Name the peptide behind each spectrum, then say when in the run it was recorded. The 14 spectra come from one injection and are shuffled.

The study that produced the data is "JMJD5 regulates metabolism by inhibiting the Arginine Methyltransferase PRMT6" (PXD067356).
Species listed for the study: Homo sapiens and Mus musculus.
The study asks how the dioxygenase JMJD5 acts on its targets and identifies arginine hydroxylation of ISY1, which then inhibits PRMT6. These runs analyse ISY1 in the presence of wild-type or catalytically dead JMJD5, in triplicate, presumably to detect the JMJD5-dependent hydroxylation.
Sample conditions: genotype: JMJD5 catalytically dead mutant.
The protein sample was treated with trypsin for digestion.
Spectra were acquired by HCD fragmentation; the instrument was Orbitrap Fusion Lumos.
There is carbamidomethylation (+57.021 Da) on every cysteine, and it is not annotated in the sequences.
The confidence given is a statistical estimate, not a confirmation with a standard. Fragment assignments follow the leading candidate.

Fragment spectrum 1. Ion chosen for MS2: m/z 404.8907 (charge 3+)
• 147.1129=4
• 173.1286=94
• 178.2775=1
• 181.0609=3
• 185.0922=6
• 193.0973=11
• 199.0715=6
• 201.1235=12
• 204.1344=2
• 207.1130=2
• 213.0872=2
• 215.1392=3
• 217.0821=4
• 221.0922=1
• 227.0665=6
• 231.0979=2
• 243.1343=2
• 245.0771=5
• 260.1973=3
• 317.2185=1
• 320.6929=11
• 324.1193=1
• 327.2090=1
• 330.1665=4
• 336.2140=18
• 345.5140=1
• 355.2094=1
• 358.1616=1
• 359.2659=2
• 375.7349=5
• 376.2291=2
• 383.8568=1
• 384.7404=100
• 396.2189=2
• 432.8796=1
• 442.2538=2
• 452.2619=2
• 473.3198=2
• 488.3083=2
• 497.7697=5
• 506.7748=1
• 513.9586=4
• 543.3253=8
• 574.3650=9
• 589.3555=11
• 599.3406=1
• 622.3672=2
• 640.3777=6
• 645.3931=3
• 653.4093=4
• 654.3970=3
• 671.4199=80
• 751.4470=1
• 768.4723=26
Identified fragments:
- 147.11: y1+
- 204.13: y2+
- 317.22: y3+
- 473.32: y4+
- 574.37: y5+
- 671.42: y6+
- 336.21: y6++
- 768.47: y7+
- 384.74: y7++
- 442.25: y8++
- 506.77: y9++
- 201.12: b2+
- 330.17: b3+
- 653.41: y6-H2O+
- 654.40: y6-NH3+
- 327.21: y6-H2O++
- 751.45: y7-NH3+
- 375.73: y7-H2O++
- 376.23: y7-NH3++
- 497.77: y9-H2O++
- 173.13: a2+
- 185.09: internal-DP-CO
- 213.09: internal-DP
- 215.14: internal-LE-CO
- 217.08: internal-ED-CO
- 227.07: internal-ED-H2O
- 243.13: internal-LE
- 245.08: internal-ED
- 355.21: internal-PTR
- 358.16: internal-LED
- 452.26: internal-PPTR
- 622.37: internal-PPTRIG
Proposed peptides:
* SLEDPPTRIGK [very strong, 99%]
RT: 24.8 min

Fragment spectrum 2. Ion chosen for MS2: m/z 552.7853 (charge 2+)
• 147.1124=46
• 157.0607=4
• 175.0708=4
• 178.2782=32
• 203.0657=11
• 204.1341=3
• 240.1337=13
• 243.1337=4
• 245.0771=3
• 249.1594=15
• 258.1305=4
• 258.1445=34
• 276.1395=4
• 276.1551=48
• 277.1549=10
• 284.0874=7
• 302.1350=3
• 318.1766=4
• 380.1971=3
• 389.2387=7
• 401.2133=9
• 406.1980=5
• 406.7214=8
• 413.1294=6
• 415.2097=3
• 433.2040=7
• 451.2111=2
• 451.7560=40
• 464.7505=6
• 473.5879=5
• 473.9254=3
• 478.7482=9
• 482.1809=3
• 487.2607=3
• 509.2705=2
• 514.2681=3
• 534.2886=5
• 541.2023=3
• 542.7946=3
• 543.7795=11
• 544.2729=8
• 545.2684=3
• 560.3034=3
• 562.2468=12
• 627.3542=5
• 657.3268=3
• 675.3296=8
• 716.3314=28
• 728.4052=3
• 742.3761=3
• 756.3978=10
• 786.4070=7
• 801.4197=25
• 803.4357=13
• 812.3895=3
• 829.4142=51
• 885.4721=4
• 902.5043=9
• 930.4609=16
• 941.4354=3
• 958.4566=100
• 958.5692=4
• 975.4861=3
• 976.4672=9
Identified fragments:
- 147.11: y1+
- 276.16: y2+
- 389.24: y3+
- 560.30: y5+
- 803.44: y7+
- 902.50: y8+
- 451.76: y8++
- 509.27: y9++
- 203.07: b2+
- 302.14: b3+
- 545.27: b5+
- 716.33: b7+
- 829.41: b8+
- 415.21: b8++
- 958.46: b9+
- 258.14: y2-H2O+
- 786.41: y7-NH3+
- 885.47: y8-NH3+
- 812.39: b8-NH3+
- 941.44: b9-NH3+
- 175.07: a2+
- 801.42: a8+
- 930.46: a9+
- 543.78: precursor-H2O++
- 544.27: precursor-NH3++
- 243.13: internal-LE
Proposed peptides:
* SDVSRGNLEK [very strong, 99%]
Further peaks fit a co-eluting peptide: EGDELEDNGK, 2+, precursor 553.24. Ions: y2+ 204.13, y3+ 318.18, y4+ 433.20, y5+ 562.25, y6+ 675.33
RT: 11.8 min

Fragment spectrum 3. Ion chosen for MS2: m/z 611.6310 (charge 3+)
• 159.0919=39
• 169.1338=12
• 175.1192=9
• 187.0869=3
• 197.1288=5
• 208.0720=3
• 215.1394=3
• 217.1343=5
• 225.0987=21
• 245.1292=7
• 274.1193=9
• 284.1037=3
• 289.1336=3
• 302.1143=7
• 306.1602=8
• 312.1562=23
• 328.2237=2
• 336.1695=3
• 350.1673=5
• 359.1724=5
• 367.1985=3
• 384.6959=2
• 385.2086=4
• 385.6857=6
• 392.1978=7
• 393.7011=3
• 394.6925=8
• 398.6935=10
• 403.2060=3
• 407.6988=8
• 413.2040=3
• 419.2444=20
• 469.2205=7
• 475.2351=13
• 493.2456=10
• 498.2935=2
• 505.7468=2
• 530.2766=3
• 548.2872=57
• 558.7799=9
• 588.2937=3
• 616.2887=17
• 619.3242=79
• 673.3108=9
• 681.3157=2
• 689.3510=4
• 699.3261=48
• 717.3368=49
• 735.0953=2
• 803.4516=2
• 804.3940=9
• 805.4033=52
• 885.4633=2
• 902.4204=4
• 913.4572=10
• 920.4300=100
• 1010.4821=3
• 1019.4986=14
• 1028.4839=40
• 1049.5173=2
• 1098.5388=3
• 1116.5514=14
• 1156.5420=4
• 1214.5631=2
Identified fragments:
- 175.12: y1+
- 306.16: y2+
- 419.24: y3+
- 548.29: y4+
- 619.32: y5+
- 805.40: y6+
- 403.21: y6++
- 920.43: y7+
- 1019.50: y8+
- 1116.55: y9+
- 558.78: y9++
- 225.10: b2+
- 469.22: b4+
- 616.29: b5+
- 717.34: b6+
- 359.17: b6++
- 407.70: b7++
- 913.46: b8+
- 1028.48: b9+
- 1214.56: b10+
- 289.13: y2-NH3+
- 530.28: y4-H2O+
- 394.69: y6-NH3++
- 902.42: y7-H2O+
- 1098.54: y9-H2O+
- 699.33: b6-H2O+
- 350.17: b6-H2O++
- 398.69: b7-H2O++
- 1010.48: b9-H2O+
- 588.29: a5+
- 885.46: a8+
- 169.13: internal-PV-CO
- 197.13: internal-PV
- 217.13: internal-PF-CO
- 245.13: internal-PF
- 274.12: internal-DW-CO
- 302.11: internal-DW
- 312.16: internal-PVD
- 392.20: internal-PFF
- 413.20: internal-TPVD
- 493.25: internal-PFFT
- 159.09: immonium W
Proposed peptides:
* SHPFFTPVDWAELMR [very strong, 99%]
RT: 51.6 min

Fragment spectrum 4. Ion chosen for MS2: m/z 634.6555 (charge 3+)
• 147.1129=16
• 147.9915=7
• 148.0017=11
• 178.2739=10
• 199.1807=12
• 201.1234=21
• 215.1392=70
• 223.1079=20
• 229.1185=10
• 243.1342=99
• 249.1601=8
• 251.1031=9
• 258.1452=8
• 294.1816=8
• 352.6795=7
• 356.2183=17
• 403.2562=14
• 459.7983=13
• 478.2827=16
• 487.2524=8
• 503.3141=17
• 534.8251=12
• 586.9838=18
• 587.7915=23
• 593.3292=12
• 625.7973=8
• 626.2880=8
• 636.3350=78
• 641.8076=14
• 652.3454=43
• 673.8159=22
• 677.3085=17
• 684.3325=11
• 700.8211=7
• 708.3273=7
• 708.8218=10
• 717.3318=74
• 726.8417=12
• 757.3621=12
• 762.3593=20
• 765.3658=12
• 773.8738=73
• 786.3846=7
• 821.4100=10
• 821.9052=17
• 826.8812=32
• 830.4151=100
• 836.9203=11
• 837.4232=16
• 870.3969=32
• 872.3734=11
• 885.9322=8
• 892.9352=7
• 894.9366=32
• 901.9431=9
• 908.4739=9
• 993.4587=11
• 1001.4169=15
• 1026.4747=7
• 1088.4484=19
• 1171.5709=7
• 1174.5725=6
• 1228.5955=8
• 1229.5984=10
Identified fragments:
- 147.11: y1+
- 908.47: y6+
- 1174.57: y8+
- 587.79: y8++
- 673.82: y10++
- 717.33: y11++
- 773.87: y12++
- 830.42: y13++
- 894.94: y14++
- 243.13: b2+
- 356.22: b3+
- 258.15: y2-NH3+
- 708.33: y11-H2O++
- 708.82: y11-NH3++
- 765.37: y12-NH3++
- 821.41: y13-H2O++
- 821.91: y13-NH3++
- 885.93: y14-H2O++
- 215.14: a2+
- 201.12: internal-LS
Proposed peptides:
* LEILSGDHEQRYWQK [very strong, 99%]
RT: 32.1 min

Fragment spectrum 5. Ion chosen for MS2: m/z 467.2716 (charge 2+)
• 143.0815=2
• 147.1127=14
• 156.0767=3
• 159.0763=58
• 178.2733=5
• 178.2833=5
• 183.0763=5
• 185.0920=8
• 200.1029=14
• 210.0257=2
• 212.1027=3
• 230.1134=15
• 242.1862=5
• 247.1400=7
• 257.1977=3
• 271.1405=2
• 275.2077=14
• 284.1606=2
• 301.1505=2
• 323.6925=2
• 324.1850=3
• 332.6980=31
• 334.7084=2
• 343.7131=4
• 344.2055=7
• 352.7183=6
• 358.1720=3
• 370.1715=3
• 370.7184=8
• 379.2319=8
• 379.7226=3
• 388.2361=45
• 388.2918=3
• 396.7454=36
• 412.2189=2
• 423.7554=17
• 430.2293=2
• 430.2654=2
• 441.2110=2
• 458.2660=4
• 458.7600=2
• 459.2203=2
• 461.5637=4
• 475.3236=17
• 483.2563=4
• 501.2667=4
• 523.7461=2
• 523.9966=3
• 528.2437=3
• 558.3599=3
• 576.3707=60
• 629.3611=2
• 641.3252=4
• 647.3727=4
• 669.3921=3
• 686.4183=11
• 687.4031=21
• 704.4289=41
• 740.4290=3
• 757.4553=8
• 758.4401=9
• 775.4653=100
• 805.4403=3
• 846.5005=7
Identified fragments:
- 147.11: y1+
- 275.21: y2+
- 388.29: y3+
- 475.32: y4+
- 576.37: y5+
- 704.43: y6+
- 352.72: y6++
- 775.47: y7+
- 388.24: y7++
- 846.50: y8+
- 423.76: y8++
- 159.08: b2+
- 230.11: b3+
- 358.17: b4+
- 459.22: b5+
- 257.20: y2-H2O+
- 558.36: y5-H2O+
- 686.42: y6-H2O+
- 687.40: y6-NH3+
- 343.71: y6-H2O++
- 344.21: y6-NH3++
- 757.46: y7-H2O+
- 758.44: y7-NH3+
- 379.23: y7-H2O++
- 379.72: y7-NH3++
- 212.10: b3-H2O+
- 441.21: b5-H2O+
- 528.24: b6-H2O+
- 641.33: b7-H2O+
- 458.27: precursor-H2O++
- 458.76: precursor-NH3++
- 143.08: internal-AA
- 200.10: internal-AQ
- 242.19: internal-LK
- 271.14: internal-AAQ
- 301.15: internal-AQT
- 430.23: internal-QTSL
- 430.27: internal-TSLK
Proposed peptides:
* SAAQTSLKK [very strong, 99%]
RT: 7.0 min

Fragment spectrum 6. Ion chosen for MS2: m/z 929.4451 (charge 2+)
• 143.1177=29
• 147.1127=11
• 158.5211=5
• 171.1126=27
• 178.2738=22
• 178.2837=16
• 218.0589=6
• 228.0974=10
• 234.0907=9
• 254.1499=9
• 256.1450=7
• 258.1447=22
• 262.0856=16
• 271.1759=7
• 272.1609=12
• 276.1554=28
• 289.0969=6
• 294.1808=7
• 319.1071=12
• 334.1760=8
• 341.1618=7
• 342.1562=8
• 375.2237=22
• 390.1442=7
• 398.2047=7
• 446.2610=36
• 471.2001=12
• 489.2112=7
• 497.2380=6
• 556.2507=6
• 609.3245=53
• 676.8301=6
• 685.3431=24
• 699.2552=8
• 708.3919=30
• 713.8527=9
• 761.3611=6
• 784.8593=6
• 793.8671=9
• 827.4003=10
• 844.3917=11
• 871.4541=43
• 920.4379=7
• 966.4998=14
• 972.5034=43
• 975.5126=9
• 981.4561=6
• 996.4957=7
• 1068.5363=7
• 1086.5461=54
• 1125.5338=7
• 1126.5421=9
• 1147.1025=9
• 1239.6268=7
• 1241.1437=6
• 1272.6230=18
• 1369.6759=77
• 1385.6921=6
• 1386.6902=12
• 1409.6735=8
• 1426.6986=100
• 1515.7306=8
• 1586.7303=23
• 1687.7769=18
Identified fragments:
- 147.11: y1+
- 276.16: y2+
- 375.22: y3+
- 446.26: y4+
- 609.32: y5+
- 708.39: y6+
- 871.45: y7+
- 972.50: y8+
- 1086.55: y9+
- 1272.62: y10+
- 1369.68: y11+
- 685.34: y11++
- 1426.70: y12+
- 713.85: y12++
- 1586.73: y13+
- 793.87: y13++
- 1687.78: y14+
- 844.39: y14++
- 171.11: b2+
- 272.16: b3+
- 489.21: b5+
- 258.14: y2-H2O+
- 1068.54: y9-H2O+
- 676.83: y11-NH3++
- 1409.67: y12-NH3+
- 784.86: y13-H2O++
- 254.15: b3-H2O+
- 471.20: b5-H2O+
- 143.12: a2+
- 920.44: precursor-H2O++
- 218.06: internal-CG
- 234.09: internal-TC-CO
- 262.09: internal-TC
- 319.11: internal-TCG
- 334.18: internal-VYA
- 341.16: internal-GPW
- 497.24: internal-YVYA
- 761.36: internal-PWNTYV
Proposed peptides:
* AVTCGPWNTYVYAVEK [very strong, 99%]
RT: 41.7 min

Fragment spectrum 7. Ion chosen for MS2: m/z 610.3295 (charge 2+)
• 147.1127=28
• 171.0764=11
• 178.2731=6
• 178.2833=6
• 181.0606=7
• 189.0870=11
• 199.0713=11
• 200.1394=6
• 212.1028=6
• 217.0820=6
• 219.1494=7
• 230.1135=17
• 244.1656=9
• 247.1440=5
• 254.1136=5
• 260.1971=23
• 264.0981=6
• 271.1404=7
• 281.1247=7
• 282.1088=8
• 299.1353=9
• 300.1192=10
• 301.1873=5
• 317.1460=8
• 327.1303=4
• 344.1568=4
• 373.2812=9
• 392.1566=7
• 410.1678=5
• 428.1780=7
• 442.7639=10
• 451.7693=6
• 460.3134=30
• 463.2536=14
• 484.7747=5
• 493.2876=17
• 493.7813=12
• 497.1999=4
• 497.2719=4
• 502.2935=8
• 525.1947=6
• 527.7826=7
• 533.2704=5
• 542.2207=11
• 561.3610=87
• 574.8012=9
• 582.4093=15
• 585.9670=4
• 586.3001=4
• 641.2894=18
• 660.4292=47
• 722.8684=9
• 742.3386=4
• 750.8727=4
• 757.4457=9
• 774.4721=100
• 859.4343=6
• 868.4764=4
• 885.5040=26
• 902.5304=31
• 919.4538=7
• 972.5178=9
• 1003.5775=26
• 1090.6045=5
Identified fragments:
- 147.11: y1+
- 260.20: y2+
- 373.28: y3+
- 460.31: y4+
- 561.36: y5+
- 660.43: y6+
- 774.47: y7+
- 902.53: y8+
- 451.77: y8++
- 1003.58: y9+
- 502.29: y9++
- 1090.60: y10+
- 217.08: b2+
- 757.45: y7-NH3+
- 885.50: y8-NH3+
- 442.76: y8-H2O++
- 493.29: y9-H2O++
- 493.78: y9-NH3++
- 199.07: b2-H2O+
- 300.12: b3-H2O+
- 428.18: b4-H2O+
- 542.22: b5-H2O+
- 641.29: b6-H2O+
- 742.34: b7-H2O+
- 189.09: a2+
- 212.10: internal-TQ-H2O
- 230.11: internal-TQ
- 299.14: internal-STQ-H2O
- 317.15: internal-STQ
- 344.16: internal-TQN
Proposed peptides:
* ESTQNVTSLLK [very strong, 99%]
RT: 32.7 min

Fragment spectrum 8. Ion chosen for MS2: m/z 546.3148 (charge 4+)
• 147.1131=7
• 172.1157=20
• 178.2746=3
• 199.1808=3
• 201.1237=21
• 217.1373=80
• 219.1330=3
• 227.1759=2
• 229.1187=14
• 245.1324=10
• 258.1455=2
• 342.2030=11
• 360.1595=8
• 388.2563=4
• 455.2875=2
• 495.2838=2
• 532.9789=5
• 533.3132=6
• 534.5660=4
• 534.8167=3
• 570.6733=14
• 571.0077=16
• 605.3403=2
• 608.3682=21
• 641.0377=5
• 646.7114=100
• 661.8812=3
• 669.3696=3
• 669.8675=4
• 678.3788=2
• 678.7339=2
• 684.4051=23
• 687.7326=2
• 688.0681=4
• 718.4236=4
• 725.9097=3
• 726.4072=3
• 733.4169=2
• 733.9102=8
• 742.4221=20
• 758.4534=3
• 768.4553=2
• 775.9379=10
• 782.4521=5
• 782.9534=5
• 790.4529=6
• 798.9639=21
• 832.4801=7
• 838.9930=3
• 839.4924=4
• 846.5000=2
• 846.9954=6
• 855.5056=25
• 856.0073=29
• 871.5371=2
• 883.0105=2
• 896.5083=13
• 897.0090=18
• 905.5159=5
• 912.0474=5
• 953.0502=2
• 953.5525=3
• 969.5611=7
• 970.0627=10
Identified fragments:
- 147.11: y1+
- 388.26: y3+
- 758.45: y6+
- 871.54: y7+
- 742.42: y13++
- 495.28: y13+++
- 798.96: y14++
- 532.98: y14+++
- 855.51: y15++
- 570.67: y15+++
- 912.05: y16++
- 608.37: y16+++
- 969.56: y17++
- 646.71: y17+++
- 684.41: y18+++
- 245.13: b2+
- 360.16: b3+
- 258.15: y2-NH3+
- 534.82: y9-H2O++
- 733.42: y13-H2O++
- 733.91: y13-NH3++
- 790.45: y14-NH3++
- 846.50: y15-H2O++
- 847.00: y15-NH3++
- 217.14: a2+
- 199.18: internal-LI-CO
- 201.12: internal-ID-CO
- 227.18: internal-LI
- 229.12: internal-ID
- 342.20: internal-IDL
- 455.29: internal-IDLI
- 533.31: y14+++ isotope
- 571.01: y15+++ isotope
- 856.01: y15++ isotope
- 970.06: y17++ isotope
Proposed peptides:
* MIDLIIPRGSSQLVRDIQK [very strong, 99%]
RT: 42.3 min

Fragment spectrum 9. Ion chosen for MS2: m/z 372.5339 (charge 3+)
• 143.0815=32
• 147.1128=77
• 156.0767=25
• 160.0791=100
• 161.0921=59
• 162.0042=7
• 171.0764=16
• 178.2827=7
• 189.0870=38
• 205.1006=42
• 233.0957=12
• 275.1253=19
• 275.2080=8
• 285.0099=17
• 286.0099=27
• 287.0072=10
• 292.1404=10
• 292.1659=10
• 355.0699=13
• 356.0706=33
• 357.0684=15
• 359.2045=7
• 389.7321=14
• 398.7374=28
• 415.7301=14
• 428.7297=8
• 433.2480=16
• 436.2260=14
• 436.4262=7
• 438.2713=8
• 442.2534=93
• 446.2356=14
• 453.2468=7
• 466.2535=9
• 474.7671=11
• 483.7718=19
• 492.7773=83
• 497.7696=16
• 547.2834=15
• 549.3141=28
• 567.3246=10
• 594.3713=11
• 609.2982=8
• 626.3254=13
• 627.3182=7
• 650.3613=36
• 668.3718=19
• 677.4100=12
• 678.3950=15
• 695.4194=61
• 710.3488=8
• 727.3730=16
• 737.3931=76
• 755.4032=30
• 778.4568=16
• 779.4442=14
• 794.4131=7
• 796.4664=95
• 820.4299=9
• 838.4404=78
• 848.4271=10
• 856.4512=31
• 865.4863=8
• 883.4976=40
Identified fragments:
- 147.11: y1+
- 275.21: y2+
- 438.27: y3+
- 594.37: y4+
- 695.42: y5+
- 796.47: y6+
- 398.74: y6++
- 883.50: y7+
- 442.25: y7++
- 492.78: y8++
- 233.10: b2+
- 677.41: y5-H2O+
- 678.40: y5-NH3+
- 778.46: y6-H2O+
- 779.44: y6-NH3+
- 389.73: y6-H2O++
- 865.49: y7-H2O+
- 433.25: y7-H2O++
- 483.77: y8-H2O++
- 205.10: a2+
- 161.09: internal-TS-CO
- 171.08: internal-TS-H2O
- 189.09: internal-TS
- 292.17: internal-YK
- 359.20: internal-TTR
- 446.24: internal-STTR
- 549.31: internal-TRYK
Proposed peptides:
* MTSTTRYKK [very strong, 99%]
RT: 6.0 min

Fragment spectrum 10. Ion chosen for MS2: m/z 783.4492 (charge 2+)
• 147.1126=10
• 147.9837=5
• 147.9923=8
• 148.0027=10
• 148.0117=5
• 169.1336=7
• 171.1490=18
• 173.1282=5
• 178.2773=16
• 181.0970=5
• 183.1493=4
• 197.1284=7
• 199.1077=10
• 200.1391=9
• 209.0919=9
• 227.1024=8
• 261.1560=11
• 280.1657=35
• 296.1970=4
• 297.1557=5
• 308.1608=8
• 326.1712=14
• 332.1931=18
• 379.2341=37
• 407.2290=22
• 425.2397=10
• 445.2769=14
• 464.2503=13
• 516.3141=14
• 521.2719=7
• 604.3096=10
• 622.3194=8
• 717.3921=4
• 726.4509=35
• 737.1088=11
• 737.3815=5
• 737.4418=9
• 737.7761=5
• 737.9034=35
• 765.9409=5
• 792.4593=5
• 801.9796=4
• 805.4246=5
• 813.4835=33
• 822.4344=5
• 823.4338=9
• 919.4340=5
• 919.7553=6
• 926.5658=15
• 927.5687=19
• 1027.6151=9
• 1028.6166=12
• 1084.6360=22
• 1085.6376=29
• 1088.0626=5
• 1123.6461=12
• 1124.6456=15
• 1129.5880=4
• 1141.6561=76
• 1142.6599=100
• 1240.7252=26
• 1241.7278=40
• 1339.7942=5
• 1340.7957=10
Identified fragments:
- 147.11: y1+
- 261.16: y2+
- 332.19: y3+
- 445.28: y4+
- 516.31: y5+
- 726.45: y7+
- 813.48: y8+
- 926.57: y9+
- 1027.62: y10+
- 1084.64: y11+
- 1141.66: y12+
- 1240.73: y13+
- 1339.79: y14+
- 227.10: b2+
- 326.17: b3+
- 425.24: b4+
- 1123.65: y12-H2O+
- 209.09: b2-H2O+
- 308.16: b3-H2O+
- 407.23: b4-H2O+
- 464.25: b5-H2O+
- 521.27: b6-H2O+
- 622.32: b7-H2O+
- 822.43: b9-H2O+
- 199.11: a2+
- 169.13: internal-PV-CO
- 197.13: internal-PV
- 296.20: internal-PVV
- 1085.64: y11+ isotope
- 1124.65: y12-H2O+ isotope
- 1142.66: y12+ isotope
Proposed peptides:
* EPVVGGTLSPLALANK [very strong, 99%]
RT: 42.0 min

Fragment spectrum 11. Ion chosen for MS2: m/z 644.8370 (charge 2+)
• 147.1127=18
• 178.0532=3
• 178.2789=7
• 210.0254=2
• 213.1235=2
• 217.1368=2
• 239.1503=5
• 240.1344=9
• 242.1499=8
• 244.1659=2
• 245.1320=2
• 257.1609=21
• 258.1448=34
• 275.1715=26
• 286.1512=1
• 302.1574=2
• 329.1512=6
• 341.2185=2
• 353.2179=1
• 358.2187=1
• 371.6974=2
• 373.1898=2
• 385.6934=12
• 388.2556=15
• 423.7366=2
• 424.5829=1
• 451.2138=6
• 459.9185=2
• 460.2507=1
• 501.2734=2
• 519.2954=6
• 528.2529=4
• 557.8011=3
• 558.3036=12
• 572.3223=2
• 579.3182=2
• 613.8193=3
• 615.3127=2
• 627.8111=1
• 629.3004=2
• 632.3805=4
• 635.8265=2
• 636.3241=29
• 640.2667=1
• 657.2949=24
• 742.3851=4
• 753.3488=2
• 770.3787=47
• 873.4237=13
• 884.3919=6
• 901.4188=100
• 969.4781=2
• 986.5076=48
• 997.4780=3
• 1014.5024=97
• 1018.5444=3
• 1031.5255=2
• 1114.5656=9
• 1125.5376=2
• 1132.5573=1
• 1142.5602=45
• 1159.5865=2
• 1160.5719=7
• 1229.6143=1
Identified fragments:
- 147.11: y1+
- 275.17: y2+
- 388.26: y3+
- 519.30: y4+
- 632.38: y5+
- 1132.56: y9+
- 286.15: b2+
- 528.25: b4+
- 657.29: b5+
- 329.15: b5++
- 770.38: b6+
- 385.69: b6++
- 901.42: b7+
- 451.21: b7++
- 1014.50: b8+
- 1142.56: b9+
- 257.16: y2-H2O+
- 258.14: y2-NH3+
- 1114.57: y9-H2O+
- 640.27: b5-NH3+
- 753.35: b6-NH3+
- 884.39: b7-NH3+
- 997.48: b8-NH3+
- 1125.54: b9-NH3+
- 629.30: a5+
- 742.39: a6+
- 873.42: a7+
- 986.51: a8+
- 635.83: precursor-H2O++
- 636.32: precursor-NH3++
- 217.14: internal-LM-CO
- 242.15: internal-IQ
- 245.13: internal-LM
- 358.22: internal-LMI
- 373.19: internal-MIQ
Proposed peptides:
* RENQELMIQK [very strong, 99%]
RT: 22.5 min

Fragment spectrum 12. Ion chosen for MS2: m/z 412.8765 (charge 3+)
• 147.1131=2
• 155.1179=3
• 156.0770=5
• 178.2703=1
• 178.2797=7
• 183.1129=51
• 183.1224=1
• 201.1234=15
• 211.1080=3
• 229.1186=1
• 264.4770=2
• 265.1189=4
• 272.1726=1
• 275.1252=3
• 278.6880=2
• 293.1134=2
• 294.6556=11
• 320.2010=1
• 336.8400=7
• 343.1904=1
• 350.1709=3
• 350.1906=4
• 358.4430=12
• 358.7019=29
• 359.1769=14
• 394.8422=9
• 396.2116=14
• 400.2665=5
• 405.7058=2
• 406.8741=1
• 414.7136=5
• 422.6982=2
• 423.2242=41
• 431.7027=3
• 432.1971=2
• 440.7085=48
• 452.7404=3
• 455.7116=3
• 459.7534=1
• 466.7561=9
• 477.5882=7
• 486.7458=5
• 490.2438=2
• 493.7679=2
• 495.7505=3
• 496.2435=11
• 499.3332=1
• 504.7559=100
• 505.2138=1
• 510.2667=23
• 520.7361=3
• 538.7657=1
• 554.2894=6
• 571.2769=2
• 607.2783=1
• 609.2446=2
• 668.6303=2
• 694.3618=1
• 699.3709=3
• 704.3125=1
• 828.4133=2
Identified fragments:
- 147.11: y1+
- 400.27: y3+
- 278.69: y4++
- 358.70: y5++
- 423.22: y6++
- 504.76: y7++
- 336.84: y7+++
- 554.29: y8++
- 229.12: b2+
- 699.37: y5-NH3+
- 350.19: y5-NH3++
- 828.41: y6-NH3+
- 414.71: y6-NH3++
- 495.75: y7-H2O++
- 496.24: y7-NH3++
- 211.11: b2-H2O+
- 201.12: a2+
- 406.87: precursor-H2O+++
- 265.12: internal-YE-CO
- 293.11: internal-YE
- 609.24: internal-YECR
Proposed peptides:
* EVYECRPRK [very strong, 99%]
RT: 10.3 min

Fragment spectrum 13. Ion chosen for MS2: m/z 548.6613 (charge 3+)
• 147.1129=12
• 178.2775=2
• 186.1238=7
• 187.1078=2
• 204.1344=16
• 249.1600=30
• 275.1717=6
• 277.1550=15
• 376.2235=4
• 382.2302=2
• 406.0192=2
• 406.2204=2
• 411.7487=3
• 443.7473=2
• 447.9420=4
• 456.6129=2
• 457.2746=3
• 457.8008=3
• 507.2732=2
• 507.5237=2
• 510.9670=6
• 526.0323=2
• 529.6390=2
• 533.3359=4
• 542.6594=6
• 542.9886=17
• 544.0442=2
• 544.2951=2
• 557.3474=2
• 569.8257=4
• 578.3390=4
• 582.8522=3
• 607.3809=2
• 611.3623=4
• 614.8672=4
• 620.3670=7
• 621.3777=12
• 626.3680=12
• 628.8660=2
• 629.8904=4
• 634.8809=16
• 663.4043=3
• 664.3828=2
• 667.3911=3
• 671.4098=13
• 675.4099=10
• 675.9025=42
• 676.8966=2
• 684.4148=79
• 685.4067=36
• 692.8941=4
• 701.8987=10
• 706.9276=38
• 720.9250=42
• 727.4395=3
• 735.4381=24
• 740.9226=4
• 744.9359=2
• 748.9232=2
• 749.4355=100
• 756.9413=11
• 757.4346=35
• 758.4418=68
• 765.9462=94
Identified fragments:
- 147.11: y1+
- 204.13: y2+
- 275.17: y3+
- 443.75: y8++
- 578.34: y10++
- 634.88: y11++
- 684.41: y12++
- 456.61: y12+++
- 765.95: y13++
- 510.97: y13+++
- 277.16: b2+
- 376.22: b3+
- 457.80: b7++
- 557.35: b9++
- 621.38: b10++
- 685.41: b11++
- 720.93: b12++
- 749.44: b13++
- 186.12: y2-H2O+
- 187.11: y2-NH3+
- 569.83: y10-NH3++
- 626.37: y11-NH3++
- 675.90: y12-NH3++
- 757.43: y13-NH3++
- 676.90: b11-NH3++
- 740.92: b13-NH3++
- 249.16: a2+
- 542.66: precursor-H2O+++
- 542.99: precursor-NH3+++
Proposed peptides:
* IYVLLRRQAQQAGK [very strong, 99%]
RT: 26.0 min

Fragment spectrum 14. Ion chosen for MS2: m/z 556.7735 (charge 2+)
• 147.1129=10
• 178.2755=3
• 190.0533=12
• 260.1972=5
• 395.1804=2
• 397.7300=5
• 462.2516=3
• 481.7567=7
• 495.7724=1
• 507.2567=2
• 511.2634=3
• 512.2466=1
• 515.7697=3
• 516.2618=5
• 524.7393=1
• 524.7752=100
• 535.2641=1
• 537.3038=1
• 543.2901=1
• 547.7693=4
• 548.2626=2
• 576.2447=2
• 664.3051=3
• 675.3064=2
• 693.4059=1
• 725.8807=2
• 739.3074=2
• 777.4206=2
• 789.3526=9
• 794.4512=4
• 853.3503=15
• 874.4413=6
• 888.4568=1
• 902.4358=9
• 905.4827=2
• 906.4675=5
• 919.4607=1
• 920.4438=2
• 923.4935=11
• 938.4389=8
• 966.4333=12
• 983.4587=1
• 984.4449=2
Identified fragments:
- 147.11: y1+
- 260.20: y2+
- 537.30: y4+
- 693.41: y5+
- 794.45: y6+
- 397.73: y6++
- 923.49: y7+
- 462.25: y7++
- 190.05: b1+
- 576.24: b4+
- 739.31: b5+
- 853.35: b6+
- 966.43: b7+
- 777.42: y6-NH3+
- 905.48: y7-H2O+
- 906.47: y7-NH3+
- 512.25: b4-CH4SO+
- 675.31: b5-CH4SO+
- 789.35: b6-CH4SO+
- 902.44: b7-CH4SO+
- 938.44: a7+
- 524.78: precursor-CH4SO++
- 547.77: precursor-H2O++
- 548.26: precursor-NH3++
- 535.26: internal-TRYN
Proposed peptides:
* [Acetyl]-M[Oxidation]ETRYNLK [very strong, 99%]
RT: 22.6 min